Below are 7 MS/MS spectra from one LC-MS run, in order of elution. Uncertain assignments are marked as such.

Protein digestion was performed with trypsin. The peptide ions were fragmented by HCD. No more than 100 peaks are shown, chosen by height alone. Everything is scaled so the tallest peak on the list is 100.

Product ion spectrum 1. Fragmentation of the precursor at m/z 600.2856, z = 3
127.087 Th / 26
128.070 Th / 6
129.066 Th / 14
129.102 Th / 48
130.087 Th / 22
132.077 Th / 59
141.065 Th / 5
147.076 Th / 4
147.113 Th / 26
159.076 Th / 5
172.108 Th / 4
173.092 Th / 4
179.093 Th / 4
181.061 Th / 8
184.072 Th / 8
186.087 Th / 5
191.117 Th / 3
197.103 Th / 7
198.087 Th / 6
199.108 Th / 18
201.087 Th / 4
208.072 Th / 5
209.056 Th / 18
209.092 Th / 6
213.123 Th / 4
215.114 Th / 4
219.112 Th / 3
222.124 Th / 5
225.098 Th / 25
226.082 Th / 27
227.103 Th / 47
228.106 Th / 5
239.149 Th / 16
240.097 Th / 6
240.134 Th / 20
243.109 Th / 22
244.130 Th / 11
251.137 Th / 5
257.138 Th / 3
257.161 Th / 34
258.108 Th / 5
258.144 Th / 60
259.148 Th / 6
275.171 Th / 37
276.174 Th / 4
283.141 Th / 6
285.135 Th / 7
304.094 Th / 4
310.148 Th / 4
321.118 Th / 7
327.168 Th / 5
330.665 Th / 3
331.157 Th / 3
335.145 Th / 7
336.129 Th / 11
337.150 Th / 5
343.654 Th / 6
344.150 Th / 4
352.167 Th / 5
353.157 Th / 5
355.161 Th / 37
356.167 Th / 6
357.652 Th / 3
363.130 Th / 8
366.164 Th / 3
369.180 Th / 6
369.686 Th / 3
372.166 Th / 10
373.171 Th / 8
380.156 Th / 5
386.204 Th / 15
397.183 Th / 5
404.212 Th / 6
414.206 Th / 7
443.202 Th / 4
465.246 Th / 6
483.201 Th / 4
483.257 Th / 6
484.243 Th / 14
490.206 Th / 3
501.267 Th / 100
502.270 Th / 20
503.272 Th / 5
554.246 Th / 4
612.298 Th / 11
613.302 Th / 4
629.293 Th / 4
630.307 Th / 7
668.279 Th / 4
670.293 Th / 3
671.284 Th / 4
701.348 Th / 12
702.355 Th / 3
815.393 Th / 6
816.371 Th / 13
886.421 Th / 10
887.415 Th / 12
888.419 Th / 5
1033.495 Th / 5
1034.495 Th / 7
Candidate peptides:
1. NQK[Carbamyl]QSHFANAEPEQK, probable
Error: -2.5 ppm
Observed mass: 1797.835 Da
Fragment matches: 129.10 y1-18; 130.09 y1-17; 147.11 y1; 215.11 a2; 225.10 b2-18; 226.08 b2-17; 243.11 b2; 251.14 y4^2; 257.16 y2-18; 258.14 y2-17; 259.15 y2-17 iso1; 275.17 y2; 276.17 y2 iso1; 335.15 QSH-18 internal; 337.15 PEQ-18 internal; 353.16 QSH internal; 355.16 PEQ internal; 356.17 PEQ internal iso1; 372.17 SHF internal; 386.20 y3-18; 397.18 b3-17; 404.21 y3; 414.21 b3; 443.20 SHFA internal; 483.26 y4-18; 484.24 y4-17; 501.27 y4; 502.27 y4 iso1; 503.27 y4 iso2; 612.30 y5-18; 613.30 y5-18 iso1; 629.29 b5; 630.31 y5; 701.35 y6; 702.36 y6 iso1; 815.39 y7; 886.42 y8; 1033.50 y9; 1034.50 y9 iso1

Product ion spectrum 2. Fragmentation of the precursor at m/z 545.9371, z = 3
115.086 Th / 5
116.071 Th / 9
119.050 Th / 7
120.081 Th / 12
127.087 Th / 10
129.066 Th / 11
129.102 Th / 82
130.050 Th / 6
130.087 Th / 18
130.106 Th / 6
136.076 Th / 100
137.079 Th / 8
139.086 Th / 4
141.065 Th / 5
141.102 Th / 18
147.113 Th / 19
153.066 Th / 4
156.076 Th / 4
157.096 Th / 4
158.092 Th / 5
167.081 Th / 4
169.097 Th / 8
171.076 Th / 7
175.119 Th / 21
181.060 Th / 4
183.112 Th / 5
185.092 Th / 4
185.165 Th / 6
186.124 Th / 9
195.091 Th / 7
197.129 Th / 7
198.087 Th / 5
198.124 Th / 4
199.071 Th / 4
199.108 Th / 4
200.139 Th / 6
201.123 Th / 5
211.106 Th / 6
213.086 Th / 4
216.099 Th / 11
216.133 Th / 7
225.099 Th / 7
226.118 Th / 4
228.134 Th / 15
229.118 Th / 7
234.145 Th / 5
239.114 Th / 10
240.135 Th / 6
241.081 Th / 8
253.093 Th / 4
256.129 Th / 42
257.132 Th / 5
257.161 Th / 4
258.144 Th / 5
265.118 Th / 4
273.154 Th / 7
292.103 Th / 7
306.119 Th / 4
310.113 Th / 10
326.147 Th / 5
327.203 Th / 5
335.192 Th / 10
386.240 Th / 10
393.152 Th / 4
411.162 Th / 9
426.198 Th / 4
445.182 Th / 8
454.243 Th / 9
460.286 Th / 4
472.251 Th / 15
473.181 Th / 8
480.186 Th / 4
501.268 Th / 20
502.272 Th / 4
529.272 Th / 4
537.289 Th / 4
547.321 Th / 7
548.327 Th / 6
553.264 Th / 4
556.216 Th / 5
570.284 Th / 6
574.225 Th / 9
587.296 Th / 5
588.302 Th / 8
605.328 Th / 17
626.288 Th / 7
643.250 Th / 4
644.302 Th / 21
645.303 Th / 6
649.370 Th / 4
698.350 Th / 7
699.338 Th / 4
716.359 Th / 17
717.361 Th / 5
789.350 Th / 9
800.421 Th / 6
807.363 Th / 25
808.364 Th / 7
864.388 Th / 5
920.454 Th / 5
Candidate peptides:
1. [Carbamidomethyl]-SKLDSQIYGDHTSK, outside chance
2. SK[Carbamidomethyl]LDSQIYGDHTSK, outside chance
Observed mass: 1634.789 Da
Fragment matches for the first candidate: 129.10 y1-18; 130.09 y1-17; 130.11 y1-18 iso1; 136.08 Y immonium; 137.08 Y immonium iso1; 147.11 y1; 198.09 SQ-18 internal; 201.12 LD-28 internal; 216.10 SQ internal; 216.13 y2-18; 225.10 DH-28 internal; 229.12 LD internal; 234.15 y2; 239.11 HT internal; 253.09 DH internal; 256.13 b2-17; 257.13 b2-17 iso1; 273.15 b2; 310.11 GDH internal; 326.15 HTS internal; 335.19 y3; 386.24 b3; 411.16 GDHT internal; 454.24 y4-18; 472.25 y4; 473.18 YGDH internal; 501.27 b4; 502.27 b4 iso1; 570.28 b5-18; 588.30 b5; 626.29 y6-18; 644.30 y6; 645.30 y6 iso1; 698.35 b6-18; 699.34 b6-17; 716.36 b6; 717.36 b6 iso1; 789.35 y7-18; 807.36 y7; 808.36 y7 iso1; 920.45 y8

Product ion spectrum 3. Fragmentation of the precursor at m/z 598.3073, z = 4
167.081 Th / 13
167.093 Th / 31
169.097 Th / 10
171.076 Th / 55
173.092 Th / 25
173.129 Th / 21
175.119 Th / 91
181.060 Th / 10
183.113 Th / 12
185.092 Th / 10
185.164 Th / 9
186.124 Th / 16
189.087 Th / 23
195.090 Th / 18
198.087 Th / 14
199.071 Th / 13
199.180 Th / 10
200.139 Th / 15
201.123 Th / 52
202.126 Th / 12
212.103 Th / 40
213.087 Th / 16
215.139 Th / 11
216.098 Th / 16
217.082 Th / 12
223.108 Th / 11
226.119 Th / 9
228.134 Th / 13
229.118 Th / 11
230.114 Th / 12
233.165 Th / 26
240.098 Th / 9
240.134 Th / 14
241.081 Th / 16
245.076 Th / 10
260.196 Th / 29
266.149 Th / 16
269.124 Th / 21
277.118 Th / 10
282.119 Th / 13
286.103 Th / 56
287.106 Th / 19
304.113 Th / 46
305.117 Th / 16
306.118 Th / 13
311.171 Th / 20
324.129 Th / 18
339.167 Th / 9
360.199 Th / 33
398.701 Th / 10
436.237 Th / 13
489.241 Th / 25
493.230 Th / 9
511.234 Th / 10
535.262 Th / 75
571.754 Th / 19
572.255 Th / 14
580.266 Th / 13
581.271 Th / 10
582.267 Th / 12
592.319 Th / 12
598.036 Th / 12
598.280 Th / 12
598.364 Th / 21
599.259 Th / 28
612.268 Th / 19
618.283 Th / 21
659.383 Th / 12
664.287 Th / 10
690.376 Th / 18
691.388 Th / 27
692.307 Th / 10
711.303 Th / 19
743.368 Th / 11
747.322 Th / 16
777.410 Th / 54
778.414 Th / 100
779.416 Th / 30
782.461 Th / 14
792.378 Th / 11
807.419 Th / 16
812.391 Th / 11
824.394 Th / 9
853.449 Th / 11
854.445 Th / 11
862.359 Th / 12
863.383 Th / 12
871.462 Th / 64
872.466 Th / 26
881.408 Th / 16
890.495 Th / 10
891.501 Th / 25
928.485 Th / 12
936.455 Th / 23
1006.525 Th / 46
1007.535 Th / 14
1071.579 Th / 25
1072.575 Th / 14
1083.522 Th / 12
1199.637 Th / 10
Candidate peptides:
1. [Carbamidomethyl]-ATQSHELGPNVQSLPDRNEIK, outside chance
Observed mass: 2389.200 Da
Fragment matches: 212.10 b2-18; 230.11 b2; 260.20 y2; 436.24 y7^2; 582.27 b5; 659.38 y5; 711.30 b6; 824.39 b7; 853.45 y7-18; 854.45 y7-18 iso1; 871.46 y7; 872.47 y7 iso1; 881.41 b8; 1071.58 y9; 1072.58 y9 iso1; 1199.64 y10

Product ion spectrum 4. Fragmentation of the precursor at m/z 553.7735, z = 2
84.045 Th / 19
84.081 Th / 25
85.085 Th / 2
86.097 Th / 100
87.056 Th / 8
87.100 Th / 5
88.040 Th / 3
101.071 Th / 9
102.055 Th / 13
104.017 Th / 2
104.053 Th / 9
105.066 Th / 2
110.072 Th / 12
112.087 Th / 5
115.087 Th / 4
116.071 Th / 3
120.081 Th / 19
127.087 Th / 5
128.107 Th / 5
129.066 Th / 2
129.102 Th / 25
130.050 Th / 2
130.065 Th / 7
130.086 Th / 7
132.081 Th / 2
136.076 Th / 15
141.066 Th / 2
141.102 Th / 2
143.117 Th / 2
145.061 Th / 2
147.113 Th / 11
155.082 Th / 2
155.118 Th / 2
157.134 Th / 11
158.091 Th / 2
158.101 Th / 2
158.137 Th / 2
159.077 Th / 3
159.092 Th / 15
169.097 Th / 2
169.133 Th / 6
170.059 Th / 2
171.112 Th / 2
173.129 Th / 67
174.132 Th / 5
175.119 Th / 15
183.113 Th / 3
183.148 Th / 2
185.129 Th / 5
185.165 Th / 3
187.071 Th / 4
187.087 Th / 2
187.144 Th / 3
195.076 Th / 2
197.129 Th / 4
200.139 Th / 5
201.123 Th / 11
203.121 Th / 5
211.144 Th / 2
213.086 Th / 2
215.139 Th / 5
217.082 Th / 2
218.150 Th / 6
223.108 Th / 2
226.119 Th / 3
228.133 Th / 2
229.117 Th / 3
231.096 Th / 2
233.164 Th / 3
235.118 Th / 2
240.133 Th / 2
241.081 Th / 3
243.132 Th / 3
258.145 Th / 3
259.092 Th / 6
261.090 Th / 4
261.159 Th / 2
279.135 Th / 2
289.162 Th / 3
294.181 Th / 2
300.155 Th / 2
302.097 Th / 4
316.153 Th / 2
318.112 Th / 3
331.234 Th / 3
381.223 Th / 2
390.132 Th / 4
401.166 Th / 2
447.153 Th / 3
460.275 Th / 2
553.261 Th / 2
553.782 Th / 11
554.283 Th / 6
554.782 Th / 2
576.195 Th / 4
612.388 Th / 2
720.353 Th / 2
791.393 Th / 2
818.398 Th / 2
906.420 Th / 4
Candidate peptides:
1. SIDAMEEIAK, probable
Error: -0.1 ppm
Observed mass: 1105.532 Da
Fragment matches: 84.05 E-18 immonium; 84.08 K-17 immonium; 85.09 K-17 immonium iso1; 86.10 L/I immonium; 87.10 L/I immonium iso1; 88.04 D immonium; 102.06 E immonium; 104.05 M immonium; 129.10 y1-18; 130.09 y1-17; 147.11 y1; 173.13 a2; 174.13 a2 iso1; 183.11 b2-18; 200.14 y2-18; 201.12 b2; 218.15 y2; 300.16 IDA internal; 316.15 b3; 318.11 DAM internal; 331.23 y3; 390.13 MEE internal; 447.15 DAME internal; 460.28 y4; 720.35 y6; 791.39 y7; 906.42 y8

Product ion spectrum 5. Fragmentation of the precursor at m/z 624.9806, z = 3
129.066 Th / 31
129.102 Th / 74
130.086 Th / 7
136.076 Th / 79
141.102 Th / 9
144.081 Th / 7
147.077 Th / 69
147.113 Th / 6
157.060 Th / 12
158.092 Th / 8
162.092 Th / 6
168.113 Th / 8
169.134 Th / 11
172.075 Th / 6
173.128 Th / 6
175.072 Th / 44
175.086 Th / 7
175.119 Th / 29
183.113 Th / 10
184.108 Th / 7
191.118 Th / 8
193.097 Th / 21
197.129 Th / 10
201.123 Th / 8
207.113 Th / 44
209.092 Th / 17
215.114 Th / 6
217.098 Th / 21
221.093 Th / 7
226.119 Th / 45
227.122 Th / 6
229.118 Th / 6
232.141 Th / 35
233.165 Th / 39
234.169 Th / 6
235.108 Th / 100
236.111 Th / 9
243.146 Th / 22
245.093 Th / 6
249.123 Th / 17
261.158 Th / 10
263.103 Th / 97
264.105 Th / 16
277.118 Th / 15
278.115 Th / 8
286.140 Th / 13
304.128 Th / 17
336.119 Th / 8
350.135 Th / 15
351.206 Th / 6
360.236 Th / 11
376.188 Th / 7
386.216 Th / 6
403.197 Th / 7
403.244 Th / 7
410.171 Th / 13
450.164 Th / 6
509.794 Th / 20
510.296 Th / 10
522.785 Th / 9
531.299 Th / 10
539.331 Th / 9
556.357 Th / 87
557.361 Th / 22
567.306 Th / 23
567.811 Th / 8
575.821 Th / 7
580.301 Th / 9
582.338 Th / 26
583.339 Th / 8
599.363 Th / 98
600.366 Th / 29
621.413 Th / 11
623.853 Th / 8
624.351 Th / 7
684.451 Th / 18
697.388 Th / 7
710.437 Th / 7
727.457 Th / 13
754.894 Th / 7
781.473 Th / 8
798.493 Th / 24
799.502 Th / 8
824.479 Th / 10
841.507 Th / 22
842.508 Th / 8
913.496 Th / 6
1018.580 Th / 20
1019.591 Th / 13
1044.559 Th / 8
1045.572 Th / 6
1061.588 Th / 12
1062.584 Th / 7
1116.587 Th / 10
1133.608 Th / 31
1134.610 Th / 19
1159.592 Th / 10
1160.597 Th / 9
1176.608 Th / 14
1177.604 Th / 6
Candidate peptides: not identified
Observed mass: 1871.920 Da

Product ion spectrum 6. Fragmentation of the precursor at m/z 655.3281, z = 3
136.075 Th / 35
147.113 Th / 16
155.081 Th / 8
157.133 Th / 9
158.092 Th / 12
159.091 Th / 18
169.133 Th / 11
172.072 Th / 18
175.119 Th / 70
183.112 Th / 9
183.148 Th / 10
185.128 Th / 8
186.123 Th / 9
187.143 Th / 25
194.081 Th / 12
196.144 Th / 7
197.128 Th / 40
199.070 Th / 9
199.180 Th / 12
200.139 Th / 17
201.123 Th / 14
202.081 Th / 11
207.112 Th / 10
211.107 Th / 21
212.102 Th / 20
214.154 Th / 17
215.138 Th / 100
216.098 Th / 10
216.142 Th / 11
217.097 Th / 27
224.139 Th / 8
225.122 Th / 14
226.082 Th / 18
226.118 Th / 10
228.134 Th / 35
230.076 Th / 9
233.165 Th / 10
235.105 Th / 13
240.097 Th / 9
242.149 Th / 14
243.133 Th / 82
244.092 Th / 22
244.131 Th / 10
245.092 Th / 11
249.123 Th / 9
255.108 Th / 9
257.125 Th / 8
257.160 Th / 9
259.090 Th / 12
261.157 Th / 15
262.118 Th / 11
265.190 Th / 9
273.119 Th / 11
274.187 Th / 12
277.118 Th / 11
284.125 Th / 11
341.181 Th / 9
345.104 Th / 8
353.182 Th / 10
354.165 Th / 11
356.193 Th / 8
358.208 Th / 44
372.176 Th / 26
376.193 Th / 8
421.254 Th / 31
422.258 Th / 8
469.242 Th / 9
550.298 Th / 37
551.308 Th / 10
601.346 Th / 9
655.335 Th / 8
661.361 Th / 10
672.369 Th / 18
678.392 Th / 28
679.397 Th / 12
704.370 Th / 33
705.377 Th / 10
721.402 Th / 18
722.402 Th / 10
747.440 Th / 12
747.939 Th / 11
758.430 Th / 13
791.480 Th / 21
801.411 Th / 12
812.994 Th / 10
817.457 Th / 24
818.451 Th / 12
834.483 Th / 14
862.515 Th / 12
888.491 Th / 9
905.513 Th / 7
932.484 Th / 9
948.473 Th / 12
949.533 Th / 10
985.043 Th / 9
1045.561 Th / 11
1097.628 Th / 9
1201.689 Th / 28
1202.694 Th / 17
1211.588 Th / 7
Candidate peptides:
1. LEERENEN[Deamidated]SAIKEFVR, uncertain
2. LEEREN[Deamidated]ENSAIKEFVR, uncertain
Observed mass: 1962.962 Da
Fragment matches for the first candidate: 158.09 y1-17; 175.12 y1; 215.14 a2; 216.14 a2 iso1; 225.12 b2-18; 243.13 b2; 257.16 y2-17; 274.19 y2; 354.17 b3-18; 372.18 b3; 421.25 y3; 422.26 y3 iso1; 550.30 y4; 661.36 y5-17; 678.39 y5; 679.40 y5 iso1; 791.48 y6; 862.52 y7

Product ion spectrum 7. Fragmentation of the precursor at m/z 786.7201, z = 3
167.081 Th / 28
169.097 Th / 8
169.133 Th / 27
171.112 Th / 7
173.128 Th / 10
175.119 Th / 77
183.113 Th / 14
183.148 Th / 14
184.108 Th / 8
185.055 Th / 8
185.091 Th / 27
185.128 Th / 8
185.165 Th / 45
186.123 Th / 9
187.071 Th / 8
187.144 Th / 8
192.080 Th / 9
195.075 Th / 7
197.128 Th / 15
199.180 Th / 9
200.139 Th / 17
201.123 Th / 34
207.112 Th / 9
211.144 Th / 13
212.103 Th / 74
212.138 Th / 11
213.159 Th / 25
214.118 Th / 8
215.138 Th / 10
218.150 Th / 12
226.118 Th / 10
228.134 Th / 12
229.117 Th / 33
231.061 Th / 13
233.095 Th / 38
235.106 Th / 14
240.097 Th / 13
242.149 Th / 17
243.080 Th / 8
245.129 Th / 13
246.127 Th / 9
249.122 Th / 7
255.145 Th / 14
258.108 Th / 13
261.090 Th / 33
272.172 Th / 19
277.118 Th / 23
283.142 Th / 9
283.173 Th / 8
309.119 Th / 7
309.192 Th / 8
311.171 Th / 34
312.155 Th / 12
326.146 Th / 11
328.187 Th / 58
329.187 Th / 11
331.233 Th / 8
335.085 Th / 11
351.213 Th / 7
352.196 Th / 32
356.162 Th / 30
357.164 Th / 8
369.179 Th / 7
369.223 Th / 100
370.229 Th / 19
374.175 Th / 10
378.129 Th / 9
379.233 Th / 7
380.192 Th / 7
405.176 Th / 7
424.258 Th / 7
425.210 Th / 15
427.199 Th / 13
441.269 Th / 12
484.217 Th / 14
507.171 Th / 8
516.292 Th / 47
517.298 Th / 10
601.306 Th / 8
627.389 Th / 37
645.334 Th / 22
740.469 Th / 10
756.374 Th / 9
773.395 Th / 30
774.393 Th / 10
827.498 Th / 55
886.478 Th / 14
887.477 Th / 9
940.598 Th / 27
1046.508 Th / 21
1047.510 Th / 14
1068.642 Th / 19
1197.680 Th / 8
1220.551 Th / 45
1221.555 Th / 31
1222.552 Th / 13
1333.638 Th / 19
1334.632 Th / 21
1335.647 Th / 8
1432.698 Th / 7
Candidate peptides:
1. EMLAGVNPNVIC[Propionamide]C[Carbamidomethyl]LQEFPPR, probable
Error: +2.3 ppm
Observed mass: 2357.138 Da
Fragment matches: 175.12 y1; 228.13 AGV internal; 233.10 a2; 242.15 LAG internal; 243.08 b2-18; 255.15 y2-17; 261.09 b2; 272.17 y2; 311.17 VNP internal; 326.15 NPN internal; 351.21 y3-18; 352.20 y3-17; 356.16 b3-18; 357.16 b3-18 iso1; 369.22 y3; 370.23 y3 iso1; 374.18 b3; 405.18 QEF internal; 424.26 PNVI internal; 427.20 b4-18; 484.22 b5-18; 516.29 y4; 517.30 y4 iso1; 601.31 b6; 645.33 y5; 756.37 y6-17; 773.40 y6; 774.39 y6 iso1; 886.48 y7; 887.48 y7 iso1; 1046.51 y8; 1047.51 y8 iso1; 1220.55 y9; 1221.56 y9 iso1; 1222.55 y9 iso2; 1333.64 y10; 1334.63 y10 iso1; 1432.70 y11